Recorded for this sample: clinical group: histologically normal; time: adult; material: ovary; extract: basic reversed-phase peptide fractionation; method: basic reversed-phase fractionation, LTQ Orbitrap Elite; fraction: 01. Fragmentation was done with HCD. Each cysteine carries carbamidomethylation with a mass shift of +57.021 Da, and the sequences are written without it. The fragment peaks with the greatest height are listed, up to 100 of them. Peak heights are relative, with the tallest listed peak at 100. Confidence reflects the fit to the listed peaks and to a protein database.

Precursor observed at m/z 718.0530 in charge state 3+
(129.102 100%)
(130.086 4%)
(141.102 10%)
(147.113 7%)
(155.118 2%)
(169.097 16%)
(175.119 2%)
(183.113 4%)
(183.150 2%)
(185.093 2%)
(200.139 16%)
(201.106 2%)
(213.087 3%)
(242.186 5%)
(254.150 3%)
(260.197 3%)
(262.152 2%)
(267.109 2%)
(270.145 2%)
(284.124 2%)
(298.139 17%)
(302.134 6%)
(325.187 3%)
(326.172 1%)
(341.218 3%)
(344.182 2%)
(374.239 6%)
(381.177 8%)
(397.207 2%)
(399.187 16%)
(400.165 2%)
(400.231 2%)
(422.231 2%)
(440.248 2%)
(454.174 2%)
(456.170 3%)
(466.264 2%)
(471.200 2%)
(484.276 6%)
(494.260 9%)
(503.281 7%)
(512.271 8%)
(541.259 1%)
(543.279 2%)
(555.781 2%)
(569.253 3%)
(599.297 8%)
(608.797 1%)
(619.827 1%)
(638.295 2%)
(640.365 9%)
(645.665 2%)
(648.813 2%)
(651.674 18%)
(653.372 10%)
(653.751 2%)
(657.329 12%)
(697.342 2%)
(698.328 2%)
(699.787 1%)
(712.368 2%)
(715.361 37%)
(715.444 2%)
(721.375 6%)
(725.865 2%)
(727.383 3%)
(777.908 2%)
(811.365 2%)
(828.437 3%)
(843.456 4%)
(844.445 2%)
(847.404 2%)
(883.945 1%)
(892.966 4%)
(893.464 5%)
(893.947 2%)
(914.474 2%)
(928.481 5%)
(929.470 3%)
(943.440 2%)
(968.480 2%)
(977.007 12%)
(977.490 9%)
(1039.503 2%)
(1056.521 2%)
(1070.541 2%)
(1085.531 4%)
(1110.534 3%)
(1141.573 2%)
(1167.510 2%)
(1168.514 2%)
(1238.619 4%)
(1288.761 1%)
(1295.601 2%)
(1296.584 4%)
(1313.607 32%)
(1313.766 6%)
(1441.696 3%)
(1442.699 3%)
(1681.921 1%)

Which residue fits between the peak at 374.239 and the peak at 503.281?
Between the peaks lies a gap of 129.042, matching glutamate (E), for which the residue mass is 129.043.

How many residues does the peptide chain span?
The peptide is 20 residues long.

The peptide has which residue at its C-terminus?
K, that is, lysine.

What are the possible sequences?
AKPAETLKPMGNAKPDENLK (confidence 99%)

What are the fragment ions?
y1: 147.113
y2: 260.197
y3: 374.239
y4: 503.281
y6: 715.361
y7: 843.456
y7++: 422.231
y10++: 543.279
y11++: 608.797
y12++: 657.329
y13++: 721.375
y15++: 828.437
y16++: 892.966
y17++: 928.481
y18++: 977.007
y18+++: 651.674
b2: 200.139
b12++: 619.827
y1-H2O: 129.102
y1-NH3: 130.086
y2-H2O: 242.186
y6-NH3: 698.328
y12-NH3++: 648.813
b2-NH3: 183.113
internal AET-H2O: 284.124
internal PAE: 298.139
internal AET: 302.134
internal ETL-H2O: 326.172
internal ETL: 344.182
internal PAET: 399.187
internal PMGN: 400.165
internal PDEN: 456.170
internal PMGNA: 471.200
internal PAETL: 512.271
internal PDENL: 569.253
internal PMGNAK: 599.297
internal PAETLK: 640.365
y16++ 13C: 893.464